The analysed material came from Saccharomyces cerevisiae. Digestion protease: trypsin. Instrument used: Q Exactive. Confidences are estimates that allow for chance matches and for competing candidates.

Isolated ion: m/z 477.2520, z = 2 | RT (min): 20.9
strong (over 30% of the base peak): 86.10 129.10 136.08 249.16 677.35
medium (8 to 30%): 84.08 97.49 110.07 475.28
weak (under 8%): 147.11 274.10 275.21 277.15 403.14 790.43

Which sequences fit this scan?
YISDAEKK
Estimated confidence: very strong, 99%
Could also be: none found

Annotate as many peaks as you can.
y(1) at 147.11, y(2) at 275.21, y(4) at 475.28, y(6) at 677.35, y(7) at 790.43, b(2) at 277.15, y(1)-18 at 129.10, a(2) at 249.16, SDA internal at 274.10, SDAE internal at 403.14, K-17 immonium at 84.08, L/I immonium at 86.10, Y immonium at 136.08